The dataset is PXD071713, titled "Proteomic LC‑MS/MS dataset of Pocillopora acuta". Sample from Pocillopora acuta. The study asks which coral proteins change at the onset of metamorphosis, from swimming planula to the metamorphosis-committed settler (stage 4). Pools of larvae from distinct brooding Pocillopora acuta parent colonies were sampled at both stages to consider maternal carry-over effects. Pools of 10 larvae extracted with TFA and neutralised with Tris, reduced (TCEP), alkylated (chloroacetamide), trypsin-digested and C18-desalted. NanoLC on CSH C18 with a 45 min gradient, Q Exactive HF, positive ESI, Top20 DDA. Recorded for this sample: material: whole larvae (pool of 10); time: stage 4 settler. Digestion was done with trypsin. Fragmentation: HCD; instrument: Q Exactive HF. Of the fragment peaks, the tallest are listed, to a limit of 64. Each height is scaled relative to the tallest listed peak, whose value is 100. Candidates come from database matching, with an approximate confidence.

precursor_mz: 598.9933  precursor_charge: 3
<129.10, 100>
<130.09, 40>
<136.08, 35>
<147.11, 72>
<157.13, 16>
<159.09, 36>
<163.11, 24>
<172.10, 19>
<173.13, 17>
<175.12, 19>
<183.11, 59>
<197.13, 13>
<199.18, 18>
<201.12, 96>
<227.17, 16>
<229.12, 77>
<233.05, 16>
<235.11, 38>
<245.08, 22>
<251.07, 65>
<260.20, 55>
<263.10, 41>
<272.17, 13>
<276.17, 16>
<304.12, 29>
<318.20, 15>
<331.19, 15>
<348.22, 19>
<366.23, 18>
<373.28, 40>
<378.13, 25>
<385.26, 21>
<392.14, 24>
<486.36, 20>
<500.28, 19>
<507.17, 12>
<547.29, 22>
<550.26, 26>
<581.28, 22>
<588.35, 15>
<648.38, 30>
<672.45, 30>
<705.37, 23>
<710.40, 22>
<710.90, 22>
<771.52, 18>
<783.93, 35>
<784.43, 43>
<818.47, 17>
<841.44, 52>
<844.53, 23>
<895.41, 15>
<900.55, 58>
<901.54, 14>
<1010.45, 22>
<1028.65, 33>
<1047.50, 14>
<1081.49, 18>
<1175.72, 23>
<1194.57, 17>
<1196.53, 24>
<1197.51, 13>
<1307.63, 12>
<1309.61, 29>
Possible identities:
- LDFDEFKEVWILIK [near certain]
PTMs: none; Chemical formula: C88H131N17O23; Theoretical neutral mass: 1793.9604 Da; Explained intensity: 60%; Backbone bonds with an ion: 12 of 13; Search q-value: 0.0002; From protein: Calpain 9 (PMEA_00035634, A0AAU9Y0C7); Location: 586-599; Order not shown by the fragments: D4-E5
Interpreted peaks: [(147.11, "y1 +K"), (260.20, "y2 +I"), (373.28, "y3 +L"), (486.36, "y4 +I"), (672.45, "y5 +W"), (771.52, "y6 +V"), (900.55, "y7 +E"), (1028.65, "y8 +K"), (1175.72, "y9 +F"), (588.35, "y9^2"), (710.40, "y11^2 +DE"), (783.93, "y12^2 +F"), (841.44, "y13^2 +D"), (229.12, "b2 +LD"), (895.41, "b7"), (1309.61, "b10 +EVW"), (129.10, "y1-H2O"), (130.09, "y1-NH3"), (201.12, "a2"), (199.18, "internal IL-CO"), (227.17, "internal IL"), (235.11, "internal DF-CO"), (245.08, "internal DE"), (263.10, "internal DF"), (276.17, "internal FK"), (378.13, "internal DFD"), (392.14, "internal FDE"), (159.09, "immonium W"), (710.90, "y11^2 M+1"), (784.43, "y12^2 M+1")]